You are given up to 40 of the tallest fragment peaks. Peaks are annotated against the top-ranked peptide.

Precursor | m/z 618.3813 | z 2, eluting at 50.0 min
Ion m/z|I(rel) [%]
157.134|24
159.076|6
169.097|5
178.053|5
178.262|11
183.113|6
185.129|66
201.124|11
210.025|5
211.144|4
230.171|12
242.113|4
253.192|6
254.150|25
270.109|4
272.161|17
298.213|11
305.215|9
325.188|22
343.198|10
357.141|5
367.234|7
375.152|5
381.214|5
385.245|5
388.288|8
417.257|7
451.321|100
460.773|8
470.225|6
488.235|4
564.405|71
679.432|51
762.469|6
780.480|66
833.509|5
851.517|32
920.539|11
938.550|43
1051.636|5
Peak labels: y1 (451.321), y2 (564.405), y3 (679.432), y4 (780.480), y5 (851.517), y6 (938.550), y7 (1051.636), b2 (185.129), b3 (298.213), b4 (385.245), y4-H2O (762.469), y5-H2O (833.509), y5-H2O(2+) (417.257), y6-H2O (920.539), y6-H2O(2+) (460.773), b4-H2O (367.234), a2 (157.134), int SA (159.076), int LS-H2O (183.113), int LS (201.124), int ALS-H2O (254.150), int ALS (272.161), int ALSA (343.198), int SATD (375.152), whole tag (305.215)
Proposed sequence: IALSATDLK[+304.2071] - high
Mods: a TMTpro tag on K9
Molecular formula: C49[13C]7H99N11[15N]2O17
Theoretical neutral mass: 1234.7457 Da
Explained intensity: 85%
Bonds covered: 7 of 8
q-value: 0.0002
Observed mass: 1234.748 Da

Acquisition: Organism(s): Mus musculus. The sample: material: heart. enzyme=trypsin. Instrument and fragmentation method: Orbitrap Fusion Lumos, HCD.